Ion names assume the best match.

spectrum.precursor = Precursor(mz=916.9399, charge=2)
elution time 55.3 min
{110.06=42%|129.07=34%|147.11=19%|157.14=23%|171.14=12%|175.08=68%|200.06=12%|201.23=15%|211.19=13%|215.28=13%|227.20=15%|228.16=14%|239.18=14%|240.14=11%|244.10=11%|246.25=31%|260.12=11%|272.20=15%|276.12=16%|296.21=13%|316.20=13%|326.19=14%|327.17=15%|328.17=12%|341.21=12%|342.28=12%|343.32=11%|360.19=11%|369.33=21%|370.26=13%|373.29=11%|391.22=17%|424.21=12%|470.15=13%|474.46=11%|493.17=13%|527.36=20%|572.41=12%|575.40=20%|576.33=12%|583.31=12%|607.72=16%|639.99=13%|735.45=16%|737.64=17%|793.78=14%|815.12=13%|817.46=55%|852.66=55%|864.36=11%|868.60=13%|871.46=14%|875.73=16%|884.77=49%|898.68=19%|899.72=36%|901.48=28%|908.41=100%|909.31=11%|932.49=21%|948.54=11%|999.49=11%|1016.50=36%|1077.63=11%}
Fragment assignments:
129.07	a1
157.14	y1-H2O
175.08	y1
527.36	b4
817.46	y6
901.48	b7
908.41	prec-H2O++
932.49	y7
999.49	b8-NH3
1016.50	b8
Best candidate: RQLEVC[Carbamidomethyl]DDIC[Carbamidomethyl]QQIR
Probability: 90%
Could also be: none in contention
Modified residues: carbamidomethylation on C6 and carbamidomethylation on C10
Formula: C73H125N25O26S2
Matched intensity: 31%
Bonds covered: 4 of 13
Measured neutral mass: 1831.865 Da

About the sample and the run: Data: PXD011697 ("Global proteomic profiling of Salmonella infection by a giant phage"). The origin of the sample is Salmonella phage SPN3US. Recorded for this sample: material: cells; medium: M9CA medium with glucose. The protease used was trypsin. Tandem mass spectra were obtained on Orbitrap Fusion Lumos. The fragment scans are low resolution (about ±0.5 m/z).